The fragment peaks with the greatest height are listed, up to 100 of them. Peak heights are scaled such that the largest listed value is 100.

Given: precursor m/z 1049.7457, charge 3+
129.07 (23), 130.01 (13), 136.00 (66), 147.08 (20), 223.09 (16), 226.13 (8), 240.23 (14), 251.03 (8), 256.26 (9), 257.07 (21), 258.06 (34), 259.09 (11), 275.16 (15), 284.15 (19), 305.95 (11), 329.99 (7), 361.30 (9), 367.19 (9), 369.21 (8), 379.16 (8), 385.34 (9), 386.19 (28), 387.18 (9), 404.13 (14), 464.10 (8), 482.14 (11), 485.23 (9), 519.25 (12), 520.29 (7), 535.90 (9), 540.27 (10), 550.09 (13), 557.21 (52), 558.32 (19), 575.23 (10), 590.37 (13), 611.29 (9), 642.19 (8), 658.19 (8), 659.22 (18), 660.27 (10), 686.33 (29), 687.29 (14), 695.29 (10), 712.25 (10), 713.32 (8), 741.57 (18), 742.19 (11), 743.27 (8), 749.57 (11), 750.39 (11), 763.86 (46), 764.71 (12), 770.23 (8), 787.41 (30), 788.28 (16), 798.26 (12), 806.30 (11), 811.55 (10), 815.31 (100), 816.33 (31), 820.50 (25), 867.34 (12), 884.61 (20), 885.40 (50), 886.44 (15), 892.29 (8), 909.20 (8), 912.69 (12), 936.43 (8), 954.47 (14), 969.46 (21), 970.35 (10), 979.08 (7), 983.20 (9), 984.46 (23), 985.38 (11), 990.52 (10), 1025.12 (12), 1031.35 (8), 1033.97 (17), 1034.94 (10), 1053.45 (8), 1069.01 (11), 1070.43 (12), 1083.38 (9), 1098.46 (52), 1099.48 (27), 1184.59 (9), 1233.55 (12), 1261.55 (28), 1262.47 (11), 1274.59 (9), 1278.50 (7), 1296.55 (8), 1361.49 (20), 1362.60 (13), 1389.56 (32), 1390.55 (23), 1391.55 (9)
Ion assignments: 147.08 y1; 275.16 y2; 404.13 y3; 519.25 y4; 590.37 y5; 379.16 y6^2; 1070.43 y9; 535.90 y9^2; 979.08 y26^3; 385.34 b5; 557.21 b7; 686.33 b8; 815.31 b9; 969.46 b11; 485.23 b11^2; 1098.46 b12; 1261.55 b13; 1389.56 b14; 695.29 b14^2; 763.86 b15^2; 820.50 b16^2; 884.61 b17^2; 1083.38 b20^2; 386.19 y3-H2O; 659.22 y6-H3PO4; 329.99 y6-H3PO4^2; 885.40 y8-H3PO4; 1053.45 y9-NH3; 642.19 y11-H3PO4^2; 367.19 b5-H2O; 540.27 b7-NH3; 798.26 b9-NH3; 990.52 b19-H3PO4^2; 1033.97 b20-H3PO4^2; 1233.55 a13; 129.07 a1 or y1-H2O; 811.55 b16-H2O^2 or y13^2; 136.00 Imm-Y; 558.32 b7 13C; 660.27 y6-H3PO4 13C; 687.29 b8 13C; 816.33 b9 13C; 970.35 b11 13C; 1099.48 b12 13C; 1262.47 b13 13C; 1390.55 b14 13C
Possible identities:
  RGGGGGDEEPGEYQHIQT(+79.97)ESPES(+79.97)ADEQK | tentative, 60%
  RGGGGGDEEPGEYQHIQTES(+79.97)PES(+79.97)ADEQK | tentative, 40%
The site of the modification is ambiguous.
Organism: Mus musculus

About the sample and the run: Source species: Mus musculus. Analysis was carried out on Orbitrap Fusion Lumos. Fragments were measured at unit resolution, so match them within 0.5 m/z.